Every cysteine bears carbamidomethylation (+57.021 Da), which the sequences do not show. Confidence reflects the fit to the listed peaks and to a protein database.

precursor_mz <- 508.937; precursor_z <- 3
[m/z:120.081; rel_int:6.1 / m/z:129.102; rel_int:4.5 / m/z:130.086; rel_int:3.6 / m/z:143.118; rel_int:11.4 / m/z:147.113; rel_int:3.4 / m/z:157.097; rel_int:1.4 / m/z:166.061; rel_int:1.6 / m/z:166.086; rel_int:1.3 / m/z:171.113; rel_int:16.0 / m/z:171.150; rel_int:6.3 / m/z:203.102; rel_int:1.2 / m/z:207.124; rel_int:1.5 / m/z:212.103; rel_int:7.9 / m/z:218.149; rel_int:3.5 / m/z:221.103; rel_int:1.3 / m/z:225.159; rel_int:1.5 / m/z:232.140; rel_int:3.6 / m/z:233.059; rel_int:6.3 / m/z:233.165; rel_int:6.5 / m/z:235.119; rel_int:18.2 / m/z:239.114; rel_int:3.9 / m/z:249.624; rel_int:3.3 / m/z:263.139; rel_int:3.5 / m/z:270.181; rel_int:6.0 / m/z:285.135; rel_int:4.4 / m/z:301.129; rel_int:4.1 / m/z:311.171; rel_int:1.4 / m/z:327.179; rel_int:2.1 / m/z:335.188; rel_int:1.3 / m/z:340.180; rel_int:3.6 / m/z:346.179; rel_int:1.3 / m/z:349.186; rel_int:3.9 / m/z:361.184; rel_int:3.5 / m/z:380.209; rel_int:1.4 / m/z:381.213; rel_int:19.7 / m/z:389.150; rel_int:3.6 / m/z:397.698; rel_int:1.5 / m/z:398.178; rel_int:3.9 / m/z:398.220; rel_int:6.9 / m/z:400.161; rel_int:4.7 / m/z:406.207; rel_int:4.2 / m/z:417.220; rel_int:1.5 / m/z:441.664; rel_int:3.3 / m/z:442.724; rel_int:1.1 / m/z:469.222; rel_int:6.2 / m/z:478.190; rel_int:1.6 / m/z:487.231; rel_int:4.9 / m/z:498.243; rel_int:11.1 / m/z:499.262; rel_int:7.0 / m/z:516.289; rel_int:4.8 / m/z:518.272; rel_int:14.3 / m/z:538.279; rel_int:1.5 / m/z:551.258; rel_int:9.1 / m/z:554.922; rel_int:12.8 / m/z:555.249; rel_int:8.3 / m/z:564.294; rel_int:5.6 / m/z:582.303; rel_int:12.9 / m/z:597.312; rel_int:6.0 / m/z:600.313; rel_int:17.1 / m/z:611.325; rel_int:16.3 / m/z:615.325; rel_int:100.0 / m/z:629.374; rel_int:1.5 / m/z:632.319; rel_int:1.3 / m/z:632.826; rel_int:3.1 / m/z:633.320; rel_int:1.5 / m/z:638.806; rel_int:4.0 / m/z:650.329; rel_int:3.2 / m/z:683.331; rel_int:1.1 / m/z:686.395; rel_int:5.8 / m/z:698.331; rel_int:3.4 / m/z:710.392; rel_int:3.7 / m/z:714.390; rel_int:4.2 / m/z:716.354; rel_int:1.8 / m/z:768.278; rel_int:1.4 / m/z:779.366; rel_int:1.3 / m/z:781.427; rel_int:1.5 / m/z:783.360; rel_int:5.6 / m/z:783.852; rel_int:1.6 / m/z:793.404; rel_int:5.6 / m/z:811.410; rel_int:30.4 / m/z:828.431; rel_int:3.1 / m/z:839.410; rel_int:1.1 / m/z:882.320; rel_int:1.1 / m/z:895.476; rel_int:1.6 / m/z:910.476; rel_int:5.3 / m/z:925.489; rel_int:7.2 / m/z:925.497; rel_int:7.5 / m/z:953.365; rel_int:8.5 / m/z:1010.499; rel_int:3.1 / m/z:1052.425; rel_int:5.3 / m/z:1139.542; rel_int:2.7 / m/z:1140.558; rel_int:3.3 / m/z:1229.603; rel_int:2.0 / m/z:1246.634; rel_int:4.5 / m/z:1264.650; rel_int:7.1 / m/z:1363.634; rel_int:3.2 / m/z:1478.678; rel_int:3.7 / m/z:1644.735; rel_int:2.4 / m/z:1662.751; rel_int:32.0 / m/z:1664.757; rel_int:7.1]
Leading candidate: LFHTTPNVPHYAK - very strong
Mods: none
Formula: C72H105N19O18
Explained intensity: 55%
Bonds covered: 11 of 12
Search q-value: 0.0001
Assignments:
imm. F 120.08
y1-H2O 129.10
y1-NH3 130.09
y1 147.11
int. TT 203.10
int. PH-CO 207.12
int. PN 212.10
y2 218.15
int. HT-H2O 221.10
a2 233.17
int. PH 235.12
int. HT 239.11
int. FH 285.14
int. HY 301.13
int. PNV 311.17
b6-H2O^2 340.18
b6^2 349.19
b3-H2O 380.21
y3 381.21
b7-NH3^2 397.70
b3 398.22
b7^2 406.21
int. PHYA 469.22
int. FHTT 487.23
b4 499.26
y4 518.27
y10^2 564.29
b5-H2O 582.30
b5 600.31
y5 615.33
y11^2 632.83
y6 714.39
b7-H2O 793.40
b7 811.41
y7 828.43
b8 910.48
y8 925.49
y11-H2O 1246.63
y11 1264.65

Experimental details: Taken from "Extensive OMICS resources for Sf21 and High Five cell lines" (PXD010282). The study covers Spodoptera frugiperda and Trichoplusia ni. The sample: strain: High Five; material: cells; extract: tryptic peptides, high pH reversed-phase prefractionated; method: MaxQuant Andromeda peak list, HCD FTMS. The digesting enzyme was trypsin. Processing: isotope clusters collapsed and converted to charge 1; other peaks left as measured.